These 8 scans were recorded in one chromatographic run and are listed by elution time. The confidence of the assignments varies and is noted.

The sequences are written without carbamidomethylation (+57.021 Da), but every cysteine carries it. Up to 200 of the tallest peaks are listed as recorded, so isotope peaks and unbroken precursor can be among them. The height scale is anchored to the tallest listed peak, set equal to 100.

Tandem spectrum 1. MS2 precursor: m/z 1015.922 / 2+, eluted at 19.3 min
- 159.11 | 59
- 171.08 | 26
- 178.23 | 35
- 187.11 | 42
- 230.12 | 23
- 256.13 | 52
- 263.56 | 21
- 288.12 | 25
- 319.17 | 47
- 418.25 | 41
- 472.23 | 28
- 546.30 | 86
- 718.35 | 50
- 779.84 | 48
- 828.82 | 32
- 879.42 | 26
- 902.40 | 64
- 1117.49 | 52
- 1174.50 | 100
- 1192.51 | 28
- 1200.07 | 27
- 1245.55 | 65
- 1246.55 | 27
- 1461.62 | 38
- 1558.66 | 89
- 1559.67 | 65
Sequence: SVSTPSEAGSQDS(+79.97)GDGAVGSR, secure, 98%
PTMs: phosphorylation on S13
Cleavages seen: 7 of 20
From protein: Cytoplasmic dynein 1 intermediate chain 2 (Dync1i2, O88487)
Position in protein: 86-106
Peak labels:
159.11 → a2
187.11 → b2
256.13 → b3-H2O
288.12 → internal SEA
319.17 → y3
418.25 → y4
472.23 → b5
546.30 → y6
718.35 → y8
779.84 → y17-H3PO4^2
828.82 → y17^2
902.40 → y10-H3PO4
1117.49 → y12-H3PO4
1174.50 → y13-H3PO4
1245.55 → y14-H3PO4
1246.55 → y14-H3PO4+i
1461.62 → y16-H3PO4
1558.66 → y17-H3PO4
1559.67 → y17-H3PO4+i

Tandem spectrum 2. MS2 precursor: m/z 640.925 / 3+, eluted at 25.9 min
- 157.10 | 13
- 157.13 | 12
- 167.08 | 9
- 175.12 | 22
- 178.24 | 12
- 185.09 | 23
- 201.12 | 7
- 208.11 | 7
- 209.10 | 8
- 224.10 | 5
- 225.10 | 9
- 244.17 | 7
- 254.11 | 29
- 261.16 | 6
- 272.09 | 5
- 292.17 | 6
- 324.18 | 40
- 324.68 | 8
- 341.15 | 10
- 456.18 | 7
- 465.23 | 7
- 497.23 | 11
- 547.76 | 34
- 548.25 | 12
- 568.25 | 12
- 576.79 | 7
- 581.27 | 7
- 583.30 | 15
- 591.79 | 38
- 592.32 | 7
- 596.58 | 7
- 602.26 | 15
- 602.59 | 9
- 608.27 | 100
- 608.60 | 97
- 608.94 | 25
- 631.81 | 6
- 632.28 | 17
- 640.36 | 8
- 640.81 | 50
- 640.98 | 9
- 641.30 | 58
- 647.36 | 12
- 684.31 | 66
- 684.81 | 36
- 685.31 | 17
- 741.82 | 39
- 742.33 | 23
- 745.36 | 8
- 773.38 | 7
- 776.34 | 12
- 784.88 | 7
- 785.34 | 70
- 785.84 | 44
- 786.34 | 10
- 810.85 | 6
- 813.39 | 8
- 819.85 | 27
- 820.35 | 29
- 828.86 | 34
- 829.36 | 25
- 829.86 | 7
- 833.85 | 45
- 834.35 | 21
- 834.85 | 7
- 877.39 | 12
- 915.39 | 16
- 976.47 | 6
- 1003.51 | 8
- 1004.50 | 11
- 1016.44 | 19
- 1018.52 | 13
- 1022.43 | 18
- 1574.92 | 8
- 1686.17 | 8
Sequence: S(+79.97)PSSDSWTCADASTGRR, favoured, 80%; alternatively SPS(+79.97)SDSWTCADASTGRR, outside chance, 10%; alternatively SPSS(+79.97)DSWTCADASTGRR, outside chance, 5%
From protein: ADP-ribosylation factor GTPase-activating protein 1 (Arfgap1, Q9EPJ9)
Position in protein: 342-358
Peak labels (first sequence):
157.10 → internal PS-CO
167.08 → b2-H3PO4
175.12 → y1
185.09 → internal PS
254.11 → b3-H3PO4
324.18 → y6^2
324.68 → y6^2+i
341.15 → b4-H3PO4
456.18 → b5-H3PO4
497.23 → y9^2
547.76 → y10^2
608.27 → precursor-H3PO4^3
608.60 → precursor-H3PO4^3+i
608.94 → precursor-H3PO4^3+2i
632.28 → y11-NH3^2
647.36 → y6
684.31 → y12^2
684.81 → y12^2+i
685.31 → y12^2+2i
741.82 → y13^2
742.33 → y13^2+i
745.36 → y7-NH3
776.34 → y14-H2O^2
785.34 → y14^2
785.84 → y14^2+i
786.34 → y14^2+2i
819.85 → y15-H2O^2
820.35 → y15-H2O^2+i
828.86 → y15^2
829.36 → y15^2+i
829.86 → y15^2+2i
877.39 → y16^2

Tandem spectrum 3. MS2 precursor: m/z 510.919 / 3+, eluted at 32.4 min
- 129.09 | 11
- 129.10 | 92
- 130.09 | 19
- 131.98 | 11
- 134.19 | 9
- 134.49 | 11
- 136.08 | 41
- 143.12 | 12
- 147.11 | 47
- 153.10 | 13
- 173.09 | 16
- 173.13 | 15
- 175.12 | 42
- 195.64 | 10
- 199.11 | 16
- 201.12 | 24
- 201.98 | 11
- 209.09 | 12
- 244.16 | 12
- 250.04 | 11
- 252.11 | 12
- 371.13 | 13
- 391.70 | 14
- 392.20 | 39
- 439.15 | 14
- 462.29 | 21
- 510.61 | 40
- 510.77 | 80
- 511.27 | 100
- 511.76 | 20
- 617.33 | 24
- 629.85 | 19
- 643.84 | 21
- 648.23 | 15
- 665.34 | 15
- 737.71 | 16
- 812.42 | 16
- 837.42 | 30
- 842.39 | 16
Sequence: unknown

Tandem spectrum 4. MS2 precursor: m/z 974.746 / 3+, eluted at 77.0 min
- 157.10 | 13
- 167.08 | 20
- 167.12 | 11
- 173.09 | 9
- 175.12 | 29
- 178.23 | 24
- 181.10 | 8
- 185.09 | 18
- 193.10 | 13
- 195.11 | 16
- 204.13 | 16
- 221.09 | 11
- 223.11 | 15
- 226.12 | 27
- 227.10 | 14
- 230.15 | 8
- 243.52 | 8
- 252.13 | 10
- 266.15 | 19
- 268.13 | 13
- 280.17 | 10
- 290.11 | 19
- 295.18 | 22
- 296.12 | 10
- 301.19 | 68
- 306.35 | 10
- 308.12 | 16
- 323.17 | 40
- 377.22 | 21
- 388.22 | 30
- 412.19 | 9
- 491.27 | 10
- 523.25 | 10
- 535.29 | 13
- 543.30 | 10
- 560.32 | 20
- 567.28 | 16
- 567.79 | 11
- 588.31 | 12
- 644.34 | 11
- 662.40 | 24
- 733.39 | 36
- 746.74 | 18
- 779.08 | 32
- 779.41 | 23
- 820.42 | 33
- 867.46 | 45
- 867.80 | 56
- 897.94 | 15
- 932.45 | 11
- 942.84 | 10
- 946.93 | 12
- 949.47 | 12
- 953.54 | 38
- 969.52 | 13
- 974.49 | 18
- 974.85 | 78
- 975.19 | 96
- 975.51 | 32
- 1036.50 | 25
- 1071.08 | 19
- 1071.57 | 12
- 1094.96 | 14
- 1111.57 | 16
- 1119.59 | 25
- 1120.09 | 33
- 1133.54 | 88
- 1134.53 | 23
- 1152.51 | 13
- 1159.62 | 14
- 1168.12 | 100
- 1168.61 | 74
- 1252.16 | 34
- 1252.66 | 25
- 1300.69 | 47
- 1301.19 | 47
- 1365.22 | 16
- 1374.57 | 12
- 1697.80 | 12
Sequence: GYSYFTGSS(+79.97)PPLS(+79.97)PSTPSESPTFSPGK, outside chance, 35%; alternatively GYSYFT(+79.97)GSSPPLS(+79.97)PSTPSESPTFSPGK, outside chance, 15%; alternatively GYSYFTGSS(+79.97)PPLSPS(+79.97)TPSESPTFSPGK, outside chance, 5%; alternatively GYSYFTGS(+79.97)SPPLS(+79.97)PSTPSESPTFSPGK, outside chance, 5%
Peak labels (first sequence):
193.10 → a2
204.13 → y2
221.09 → b2
290.11 → b3-H2O
301.19 → y3
308.12 → b3
388.22 → y4
412.19 → internal YFT
535.29 → y5
567.28 → y11^2
567.79 → y11^2+i
733.39 → y7
820.42 → y8
897.94 → y18-H3PO4^2
932.45 → y9-NH3
946.93 → y18^2
949.47 → y9
1036.50 → y10
1133.54 → y11

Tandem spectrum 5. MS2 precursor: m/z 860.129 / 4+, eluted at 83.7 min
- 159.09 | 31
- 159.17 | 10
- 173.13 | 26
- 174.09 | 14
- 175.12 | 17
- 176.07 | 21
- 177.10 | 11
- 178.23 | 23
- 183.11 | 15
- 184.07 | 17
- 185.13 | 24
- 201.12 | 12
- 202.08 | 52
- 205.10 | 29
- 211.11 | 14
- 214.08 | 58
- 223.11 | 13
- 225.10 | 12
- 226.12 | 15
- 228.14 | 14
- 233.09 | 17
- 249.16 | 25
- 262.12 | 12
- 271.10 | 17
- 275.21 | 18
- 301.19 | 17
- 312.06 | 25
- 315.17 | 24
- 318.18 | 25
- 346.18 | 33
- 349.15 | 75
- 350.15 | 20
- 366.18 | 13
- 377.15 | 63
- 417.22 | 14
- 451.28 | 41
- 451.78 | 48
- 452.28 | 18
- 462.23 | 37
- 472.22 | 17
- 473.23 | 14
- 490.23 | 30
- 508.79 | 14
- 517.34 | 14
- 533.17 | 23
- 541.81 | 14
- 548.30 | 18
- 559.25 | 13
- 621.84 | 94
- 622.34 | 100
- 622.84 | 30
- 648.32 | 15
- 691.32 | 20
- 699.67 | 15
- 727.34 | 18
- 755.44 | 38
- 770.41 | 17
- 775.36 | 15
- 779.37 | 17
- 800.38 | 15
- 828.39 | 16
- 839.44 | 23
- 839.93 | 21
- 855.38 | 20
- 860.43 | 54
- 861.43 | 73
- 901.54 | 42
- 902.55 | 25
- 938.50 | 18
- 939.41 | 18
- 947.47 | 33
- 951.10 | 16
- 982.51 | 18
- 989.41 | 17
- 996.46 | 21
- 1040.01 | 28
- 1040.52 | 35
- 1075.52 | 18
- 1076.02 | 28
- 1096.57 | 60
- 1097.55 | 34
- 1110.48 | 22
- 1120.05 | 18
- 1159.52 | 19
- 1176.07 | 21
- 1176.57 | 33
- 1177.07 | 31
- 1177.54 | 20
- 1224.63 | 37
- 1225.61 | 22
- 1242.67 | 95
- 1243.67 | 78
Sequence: S(+79.97)GSYLNSSINSAWSEHS(+79.97)LDPEDIRDELKK, uncertain, 40%; alternatively SGS(+79.97)YLNSSINSAWSEHS(+79.97)LDPEDIRDELKK, outside chance, 35%; alternatively S(+79.97)GSYLNSSINSAWS(+79.97)EHSLDPEDIRDELKK, outside chance, 5%; alternatively SGS(+79.97)YLNSSINSAWS(+79.97)EHSLDPEDIRDELKK, outside chance, 5%
From protein: Metabotropic glycine receptor (Gpr158, Q8C419)
Position in protein: 692-720
Peak labels (first sequence):
159.09 → imm(W)
214.08 → b3-H3PO4
275.21 → y2
301.19 → y7^3
312.06 → b3
315.17 → internal LNS
377.15 → b4-H3PO4
451.28 → y7^2
490.23 → b5-H3PO4
508.79 → y8^2
517.34 → y4
533.17 → internal HS(+79.97)LD
621.84 → y10^2
622.34 → y10^2+i
622.84 → y10^2+2i
691.32 → b7-H3PO4
770.41 → y13-H3PO4^2
901.54 → y7
902.55 → y7+i
989.41 → b9
1040.01 → y17-H3PO4^2
1040.52 → y17-H3PO4^2+i
1075.52 → y18-H3PO4^2
1076.02 → y18-H3PO4^2+i
1159.52 → y19-NH3^2
1176.07 → y20-H3PO4^2
1176.57 → y20-H3PO4^2+i
1177.07 → y20-H3PO4^2+2i
1242.67 → y10
1243.67 → y10+i

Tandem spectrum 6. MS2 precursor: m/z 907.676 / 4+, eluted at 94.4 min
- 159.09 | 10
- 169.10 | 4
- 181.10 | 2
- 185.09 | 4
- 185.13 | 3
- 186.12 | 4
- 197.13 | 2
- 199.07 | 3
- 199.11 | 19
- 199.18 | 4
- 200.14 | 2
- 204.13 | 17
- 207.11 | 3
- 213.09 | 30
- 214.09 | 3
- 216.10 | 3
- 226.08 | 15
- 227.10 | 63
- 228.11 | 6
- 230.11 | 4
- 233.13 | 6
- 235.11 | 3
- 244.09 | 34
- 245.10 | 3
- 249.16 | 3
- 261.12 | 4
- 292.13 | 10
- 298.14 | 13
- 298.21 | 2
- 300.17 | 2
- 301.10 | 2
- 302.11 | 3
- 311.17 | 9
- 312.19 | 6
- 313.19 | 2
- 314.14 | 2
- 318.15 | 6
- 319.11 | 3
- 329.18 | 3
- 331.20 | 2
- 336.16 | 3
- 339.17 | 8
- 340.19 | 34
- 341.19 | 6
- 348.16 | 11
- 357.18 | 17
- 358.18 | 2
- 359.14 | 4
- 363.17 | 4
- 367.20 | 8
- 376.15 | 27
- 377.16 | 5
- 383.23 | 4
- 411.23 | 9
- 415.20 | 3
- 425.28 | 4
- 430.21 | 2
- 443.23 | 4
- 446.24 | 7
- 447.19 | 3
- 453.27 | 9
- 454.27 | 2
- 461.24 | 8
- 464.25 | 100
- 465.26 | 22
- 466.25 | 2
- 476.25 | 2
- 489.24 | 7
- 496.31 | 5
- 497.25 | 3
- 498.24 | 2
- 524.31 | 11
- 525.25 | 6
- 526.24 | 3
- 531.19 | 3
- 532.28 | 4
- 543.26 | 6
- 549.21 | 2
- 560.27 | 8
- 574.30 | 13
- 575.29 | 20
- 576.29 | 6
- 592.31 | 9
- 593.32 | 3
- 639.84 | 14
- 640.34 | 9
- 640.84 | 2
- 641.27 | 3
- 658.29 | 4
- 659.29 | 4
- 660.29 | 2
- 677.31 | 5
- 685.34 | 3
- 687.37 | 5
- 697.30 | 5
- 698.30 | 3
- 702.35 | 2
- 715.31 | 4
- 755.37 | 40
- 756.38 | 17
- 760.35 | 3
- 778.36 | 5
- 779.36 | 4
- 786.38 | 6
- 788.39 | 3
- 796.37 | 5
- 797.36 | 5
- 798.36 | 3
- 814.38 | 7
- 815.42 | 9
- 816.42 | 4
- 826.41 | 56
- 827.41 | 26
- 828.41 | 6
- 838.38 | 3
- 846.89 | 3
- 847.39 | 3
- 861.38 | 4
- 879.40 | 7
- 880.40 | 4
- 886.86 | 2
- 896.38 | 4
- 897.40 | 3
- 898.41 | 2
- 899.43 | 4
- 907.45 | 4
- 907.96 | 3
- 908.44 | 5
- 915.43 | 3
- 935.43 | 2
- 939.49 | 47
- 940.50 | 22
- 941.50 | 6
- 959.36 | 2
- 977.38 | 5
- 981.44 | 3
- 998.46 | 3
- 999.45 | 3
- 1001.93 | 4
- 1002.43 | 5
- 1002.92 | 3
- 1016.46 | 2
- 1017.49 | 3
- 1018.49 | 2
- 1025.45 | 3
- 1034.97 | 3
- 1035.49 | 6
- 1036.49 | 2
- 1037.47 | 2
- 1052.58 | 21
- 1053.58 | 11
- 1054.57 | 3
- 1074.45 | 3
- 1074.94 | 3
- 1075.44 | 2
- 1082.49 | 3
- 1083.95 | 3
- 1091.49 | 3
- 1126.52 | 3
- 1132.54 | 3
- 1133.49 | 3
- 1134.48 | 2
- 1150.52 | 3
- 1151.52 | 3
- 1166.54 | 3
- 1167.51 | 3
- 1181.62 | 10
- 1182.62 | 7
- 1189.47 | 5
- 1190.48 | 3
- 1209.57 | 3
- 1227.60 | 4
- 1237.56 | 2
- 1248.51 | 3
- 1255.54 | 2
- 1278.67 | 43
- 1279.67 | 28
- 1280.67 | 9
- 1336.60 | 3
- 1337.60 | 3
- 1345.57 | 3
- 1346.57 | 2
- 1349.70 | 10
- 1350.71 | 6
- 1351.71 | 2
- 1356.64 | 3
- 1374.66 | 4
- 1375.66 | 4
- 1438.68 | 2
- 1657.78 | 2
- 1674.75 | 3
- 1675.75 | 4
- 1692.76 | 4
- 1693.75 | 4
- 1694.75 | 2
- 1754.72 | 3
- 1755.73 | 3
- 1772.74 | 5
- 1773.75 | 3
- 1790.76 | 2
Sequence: ENIWDGVTTKTFCGT(+79.97)PDYIAPEIIAYQPYGK, uncertain, 60%; alternatively ENIWDGVTTKT(+79.97)FCGTPDYIAPEIIAYQPYGK, outside chance, 20%; alternatively ENIWDGVTT(+79.97)KTFCGTPDYIAPEIIAYQPYGK, outside chance, 15%
From protein: Protein kinase C beta type (Prkcb, P68404)
Position in protein: 490-520
Peak labels (first sequence):
159.09 → imm(W)
169.10 → internal AP
185.09 → internal PD-CO
185.13 → internal IA
186.12 → y2-H2O
199.11 → internal PE-CO
204.13 → y2
207.11 → internal AY-CO
213.09 → internal PD
214.09 → internal PD+i
216.10 → a2
226.08 → b2-H2O
227.10 → internal PE
228.11 → internal PE+i
233.13 → internal PY-CO
235.11 → internal AY
244.09 → b2
245.10 → b2+i
261.12 → internal PY
292.13 → internal YQ
298.14 → internal APE
298.21 → internal IIA
300.17 → internal IW
302.11 → internal WD
318.15 → internal PYG
329.18 → a3
331.20 → internal TTK
339.17 → b3-H2O
340.19 → internal PEI
341.19 → internal PEI+i
357.18 → b3
358.18 → b3+i
359.14 → internal WDG
363.17 → internal AYQ
367.20 → y3
376.15 → internal PDY
377.16 → internal PDY+i
411.23 → internal IAPE
415.20 → internal IWD
446.24 → y4-H2O
453.27 → internal PEII
454.27 → internal PEII+i
464.25 → y4
465.26 → y4+i
476.25 → internal IAYQ
489.24 → internal PDYI
524.31 → internal PEIIA
525.25 → b4-H2O
543.26 → b4
560.27 → internal PDYIA
575.29 → y5-NH3
576.29 → y5-NH3+i
592.31 → y5
593.32 → y5+i
639.84 → y11^2
640.34 → y11^2+i
640.84 → y11^2+2i
658.29 → b5
687.37 → internal PEIIAY
697.30 → b6-H2O
698.30 → b6-H2O+i
715.31 → b6
755.37 → y6
756.38 → y6+i
786.38 → a7
796.37 → b7-H2O
814.38 → b7
826.41 → y7
827.41 → y7+i
828.41 → y7+2i
846.89 → b15-H3PO4^2
847.39 → b15-H3PO4^2+i
886.86 → b15-H2O^2
897.40 → b8-H2O
898.41 → b8-H2O+i
915.43 → b8
939.49 → y8
940.50 → y8+i
941.50 → y8+2i
998.46 → b9-H2O
999.45 → b9-NH3
1001.93 → b17^2
1002.43 → b17^2+i
1016.46 → b9
1052.58 → y9
1053.58 → y9+i
1074.45 → b18-H2O^2
1074.94 → b18-NH3^2
1075.44 → b18-NH3^2+i
1126.52 → b20-H3PO4^2
1181.62 → y10
1182.62 → y10+i
1227.60 → b11-H2O
1278.67 → y11
1279.67 → y11+i
1280.67 → y11+2i
1336.60 → b23-NH3^2
1349.70 → y12
1350.71 → y12+i
1351.71 → y12+2i
1374.66 → b12-H2O
1375.66 → b12-H2O+i
1692.76 → b15-H3PO4
1693.75 → b15-H3PO4+i
1694.75 → b15-H3PO4+2i
1772.74 → b15-H2O
1773.75 → b15-H2O+i
1790.76 → b15

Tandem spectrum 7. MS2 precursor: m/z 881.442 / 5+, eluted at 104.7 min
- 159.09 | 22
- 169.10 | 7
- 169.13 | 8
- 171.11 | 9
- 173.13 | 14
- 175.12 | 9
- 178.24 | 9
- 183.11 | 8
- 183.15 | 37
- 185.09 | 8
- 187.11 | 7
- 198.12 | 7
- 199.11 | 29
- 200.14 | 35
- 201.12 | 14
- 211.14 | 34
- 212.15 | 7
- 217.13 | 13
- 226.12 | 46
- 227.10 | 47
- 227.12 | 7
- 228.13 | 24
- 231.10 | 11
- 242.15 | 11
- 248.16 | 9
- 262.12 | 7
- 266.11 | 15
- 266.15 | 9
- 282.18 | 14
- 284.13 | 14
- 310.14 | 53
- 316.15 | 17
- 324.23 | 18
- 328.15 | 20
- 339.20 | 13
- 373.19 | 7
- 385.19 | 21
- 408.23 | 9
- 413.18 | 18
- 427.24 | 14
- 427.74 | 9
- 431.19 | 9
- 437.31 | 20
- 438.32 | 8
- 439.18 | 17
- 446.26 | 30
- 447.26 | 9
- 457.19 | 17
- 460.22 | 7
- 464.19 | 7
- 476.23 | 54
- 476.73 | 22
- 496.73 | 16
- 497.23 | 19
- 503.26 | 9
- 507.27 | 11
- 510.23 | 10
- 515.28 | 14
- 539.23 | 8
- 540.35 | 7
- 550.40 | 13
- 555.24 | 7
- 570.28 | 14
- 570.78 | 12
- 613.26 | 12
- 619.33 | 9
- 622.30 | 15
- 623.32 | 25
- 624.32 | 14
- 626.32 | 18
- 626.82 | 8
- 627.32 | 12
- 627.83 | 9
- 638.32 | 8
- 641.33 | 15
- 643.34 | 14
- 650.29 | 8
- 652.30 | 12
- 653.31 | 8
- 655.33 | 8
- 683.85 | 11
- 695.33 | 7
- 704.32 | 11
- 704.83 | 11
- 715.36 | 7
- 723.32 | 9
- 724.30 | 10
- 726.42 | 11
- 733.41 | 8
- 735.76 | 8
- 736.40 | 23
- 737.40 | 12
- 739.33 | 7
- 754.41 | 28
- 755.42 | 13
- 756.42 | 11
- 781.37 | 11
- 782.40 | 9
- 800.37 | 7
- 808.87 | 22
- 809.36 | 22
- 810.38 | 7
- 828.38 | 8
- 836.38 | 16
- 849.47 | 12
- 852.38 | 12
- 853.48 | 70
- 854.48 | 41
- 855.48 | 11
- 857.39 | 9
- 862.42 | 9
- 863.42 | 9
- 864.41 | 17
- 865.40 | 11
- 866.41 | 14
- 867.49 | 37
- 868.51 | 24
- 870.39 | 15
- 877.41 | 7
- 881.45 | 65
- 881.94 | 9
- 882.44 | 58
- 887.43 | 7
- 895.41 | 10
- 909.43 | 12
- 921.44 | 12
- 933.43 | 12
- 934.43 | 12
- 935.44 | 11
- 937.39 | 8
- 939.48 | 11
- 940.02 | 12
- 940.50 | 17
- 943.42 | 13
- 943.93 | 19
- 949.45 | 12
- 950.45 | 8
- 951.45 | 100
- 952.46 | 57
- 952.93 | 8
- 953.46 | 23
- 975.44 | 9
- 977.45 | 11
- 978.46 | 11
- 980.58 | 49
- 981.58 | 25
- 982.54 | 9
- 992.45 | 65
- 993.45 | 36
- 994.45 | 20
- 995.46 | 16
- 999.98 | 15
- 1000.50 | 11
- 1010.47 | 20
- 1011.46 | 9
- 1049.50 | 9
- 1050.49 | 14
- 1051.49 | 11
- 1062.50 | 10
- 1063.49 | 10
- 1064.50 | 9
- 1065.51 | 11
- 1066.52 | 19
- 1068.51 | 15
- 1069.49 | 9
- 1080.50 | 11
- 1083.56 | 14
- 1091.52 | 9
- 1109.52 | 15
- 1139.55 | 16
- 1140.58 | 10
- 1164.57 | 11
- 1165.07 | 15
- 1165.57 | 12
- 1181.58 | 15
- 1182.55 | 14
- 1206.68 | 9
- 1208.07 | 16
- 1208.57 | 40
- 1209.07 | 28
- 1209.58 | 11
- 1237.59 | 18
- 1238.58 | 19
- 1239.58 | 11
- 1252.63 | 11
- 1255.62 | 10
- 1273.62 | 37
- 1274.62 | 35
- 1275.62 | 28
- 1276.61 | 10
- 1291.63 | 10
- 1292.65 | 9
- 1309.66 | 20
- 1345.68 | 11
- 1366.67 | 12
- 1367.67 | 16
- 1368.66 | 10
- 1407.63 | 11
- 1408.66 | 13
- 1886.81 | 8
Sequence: EGPFPLILLPQFGGYWIEGTNHEISSLPETEPLQS(+79.97)PTTK, probable, 90%
PTMs: phosphorylation on S35
Cleavages seen: 14 of 38
From protein: Rap1 GTPase-activating protein 1 (Rap1gap, A2ALS5)
Position in protein: 40-78
Peak labels:
159.09 → imm(W)
248.16 → y2
262.12 → internal FGG
266.11 → b3-H2O
284.13 → b3
310.14 → internal PET-H2O
324.23 → internal PLI
328.15 → internal PET
339.20 → internal LPQ
373.19 → internal PQF
413.18 → b4-H2O
427.24 → y8-H3PO4^2
427.74 → y8-H3PO4^2+i
431.19 → b4
437.31 → internal PLIL
438.32 → internal PLIL+i
446.26 → y4
447.26 → y4+i
457.19 → internal PETE
464.19 → internal GGYW
476.23 → y8^2
476.73 → y8^2+i
510.23 → b5-H2O
515.28 → y5-H3PO4
550.40 → internal PLILL
613.26 → y5
623.32 → b6-H2O
624.32 → b6-H2O+i
641.33 → b6
643.34 → y6-H3PO4
650.29 → internal PQFGGY
655.33 → y12-H3PO4^2
695.33 → y12-H2O^2
704.32 → y12^2
723.32 → y6-H2O
724.30 → y6-NH3
726.42 → a7
736.40 → b7-H2O
737.40 → b7-H2O+i
754.41 → b7
755.42 → b7+i
756.42 → b7+2i
836.38 → y7-H2O
849.47 → b8-H2O
853.48 → y8-H3PO4
854.48 → y8-H3PO4+i
855.48 → y8-H3PO4+2i
863.42 → y23^3
867.49 → b8
933.43 → y8-H2O
951.45 → y8
952.46 → y8+i
953.46 → y8+2i
980.58 → b9
981.58 → b9+i
982.54 → y9-H3PO4
1062.50 → y9-H2O
1063.49 → y9-NH3
1080.50 → y9
1083.56 → y10-H3PO4
1109.52 → y29^3
1309.66 → y12-H3PO4
1407.63 → y12

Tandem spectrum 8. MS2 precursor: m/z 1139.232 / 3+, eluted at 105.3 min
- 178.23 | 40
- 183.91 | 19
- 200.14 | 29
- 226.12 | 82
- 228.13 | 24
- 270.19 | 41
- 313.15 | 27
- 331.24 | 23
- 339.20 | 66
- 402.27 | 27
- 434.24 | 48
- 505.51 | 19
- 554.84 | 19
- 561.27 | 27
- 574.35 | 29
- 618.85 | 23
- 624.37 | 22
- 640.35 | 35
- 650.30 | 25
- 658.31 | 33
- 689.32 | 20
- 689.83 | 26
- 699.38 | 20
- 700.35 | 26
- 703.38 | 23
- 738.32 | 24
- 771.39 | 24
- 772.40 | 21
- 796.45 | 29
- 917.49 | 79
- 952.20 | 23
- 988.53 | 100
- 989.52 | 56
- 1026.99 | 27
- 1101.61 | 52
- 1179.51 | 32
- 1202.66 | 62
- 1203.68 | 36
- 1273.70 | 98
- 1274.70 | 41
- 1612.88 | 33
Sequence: RLS(+79.97)NVSSSGS(+79.97)INLLESPQLATLAEDVTAALAK, outside chance, 20%; alternatively RLS(+79.97)NVSSS(+79.97)GSINLLESPQLATLAEDVTAALAK, outside chance, 15%; alternatively RLS(+79.97)NVSS(+79.97)SGSINLLESPQLATLAEDVTAALAK, outside chance, 15%; alternatively RLS(+79.97)NVS(+79.97)SSGSINLLESPQLATLAEDVTAALAK, outside chance, 10%
Peak labels (first sequence):
200.14 → y2-H2O
226.12 → internal PQ
228.13 → internal IN
270.19 → b2
331.24 → y3
339.20 → internal PQL
402.27 → y4
574.35 → y6
624.37 → internal PQLATL
650.30 → b5
738.32 → b13^2
917.49 → y9
988.53 → y10
1101.61 → y11
1202.66 → y12
1273.70 → y13
1274.70 → y13+i

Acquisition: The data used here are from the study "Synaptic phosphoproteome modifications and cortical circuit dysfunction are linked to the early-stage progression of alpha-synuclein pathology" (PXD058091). Biological source: Mus musculus. The sample: strain: C57; material: sensorimotor cortex homogenate; treatment: monomeric alpha-synuclein (control); time: 3 months post-injection; extract: phosphopeptide enrichment (PolyMAC). The protease used was trypsin. MS2 spectra: HCD, acquired on Orbitrap Fusion Lumos.